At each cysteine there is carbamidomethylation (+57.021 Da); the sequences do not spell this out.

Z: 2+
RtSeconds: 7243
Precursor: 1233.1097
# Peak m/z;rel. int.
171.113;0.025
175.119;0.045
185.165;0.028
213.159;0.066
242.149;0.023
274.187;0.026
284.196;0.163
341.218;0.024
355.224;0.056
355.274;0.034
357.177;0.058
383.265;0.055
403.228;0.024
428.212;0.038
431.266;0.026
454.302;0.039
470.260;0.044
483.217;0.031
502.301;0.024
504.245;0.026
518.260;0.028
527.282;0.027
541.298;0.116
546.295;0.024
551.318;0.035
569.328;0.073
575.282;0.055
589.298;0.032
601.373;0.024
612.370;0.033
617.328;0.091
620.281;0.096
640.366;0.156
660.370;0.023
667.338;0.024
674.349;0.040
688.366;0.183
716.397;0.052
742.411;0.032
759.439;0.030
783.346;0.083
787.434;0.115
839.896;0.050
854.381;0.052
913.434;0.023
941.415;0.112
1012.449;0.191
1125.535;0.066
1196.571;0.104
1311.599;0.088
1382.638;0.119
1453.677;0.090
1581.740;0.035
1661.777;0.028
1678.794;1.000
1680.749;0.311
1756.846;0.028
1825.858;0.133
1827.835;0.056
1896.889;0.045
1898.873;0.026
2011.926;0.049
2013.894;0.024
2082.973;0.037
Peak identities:
1678.794,y16+
1012.449,y9+
284.196,b3+
640.366,b7+
1825.858,y17+
1382.638,y13+
787.434,b8+
941.415,y8+
1196.571,y11+
620.281,y5+
1453.677,y14+
1311.599,y12+
783.346,y6+
569.328,b6+
1125.535,y10+
213.159,b2+
357.177,internal AVAD
383.265,b4+
854.381,y7+
839.896,y16++
2011.926,y19+
1896.889,y18+
175.119,y1+
454.302,b5+
1581.740,y15+
551.318,b6-H2O+
612.370,a7+
483.217,internal PQAAD
759.439,a8+
185.165,a2+
274.187,y2+
171.113,internal VA
341.218,internal VAVA
403.228,y3+
913.434,y17++
242.149,internal AVA
Best hit: LVAVADAFPQAADAIASAYGCEVR
Confidence: 0.99
Modified residues: only the fixed ones
Theoretical neutral mass: 2464.2057 Da
Mass error: -0.3 ppm
Residues the ladder does not order: L1-V2, G20-C21

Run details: Digest: trypsin. Instrument: Orbitrap Exploris 480 (fragmentation by HCD).